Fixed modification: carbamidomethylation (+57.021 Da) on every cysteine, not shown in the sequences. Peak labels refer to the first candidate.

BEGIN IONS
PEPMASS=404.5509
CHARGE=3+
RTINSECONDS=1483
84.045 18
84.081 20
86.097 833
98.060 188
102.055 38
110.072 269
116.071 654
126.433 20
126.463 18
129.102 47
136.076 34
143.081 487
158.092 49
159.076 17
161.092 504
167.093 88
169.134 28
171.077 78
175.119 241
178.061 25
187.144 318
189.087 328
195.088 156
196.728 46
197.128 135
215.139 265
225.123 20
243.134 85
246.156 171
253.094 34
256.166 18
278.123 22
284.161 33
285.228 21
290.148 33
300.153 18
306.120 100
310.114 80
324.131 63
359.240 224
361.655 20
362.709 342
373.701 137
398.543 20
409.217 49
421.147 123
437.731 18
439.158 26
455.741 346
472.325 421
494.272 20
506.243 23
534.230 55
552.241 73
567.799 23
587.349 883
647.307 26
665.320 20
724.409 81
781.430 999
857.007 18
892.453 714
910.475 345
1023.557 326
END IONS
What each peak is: {"84.045": "imm. E-18", "86.097": "imm. L/I", "102.055": "imm. E", "110.072": "imm. H", "158.092": "y1-17", "161.092": "a2", "167.093": "internal GH-28", "171.077": "b2-18", "175.119": "y1", "187.144": "internal TI-28", "189.087": "b2", "195.088": "internal GH", "197.128": "internal TI-18", "215.139": "internal TI", "225.123": "internal IE-18", "243.134": "internal IE", "246.156": "y2", "253.094": "internal HD", "284.161": "b3-18", "300.153": "internal IEG", "306.120": "internal EGH-18", "310.114": "internal GHD", "324.131": "internal EGH", "359.240": "y3", "361.655": "b7-18^2", "362.709": "y6^2", "398.543": "precursor-18^3", "439.158": "internal EGHD", "455.741": "y8^2", "472.325": "y4", "587.349": "y5", "724.409": "y6", "781.430": "y7", "910.475": "y8", "1023.557": "y9"}
Best match: STIEGHDLLAR, probability 0.99
Modifications: none
Formula: C51H86N16O18
Precursor error: +0.2 ppm
Protein match: uS12 prolyl 3,4-dihydroxylase (SMACR_00456, A0A8S8ZSL8)
Protein positions: 451-461
Organism: Sordaria macrospora
Measured neutral mass: 1210.631 Da

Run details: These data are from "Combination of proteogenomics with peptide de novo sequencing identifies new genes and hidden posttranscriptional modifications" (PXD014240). The sample derives from Sordaria macrospora. Recorded for this sample: strain: R19027 (wild type); genotype: wild type; genome: PRJNA391581; material: mycelium; time: 7 days; medium: BMM liquid medium; method: trypsin digestion, pH 8. The protease used was trypsin.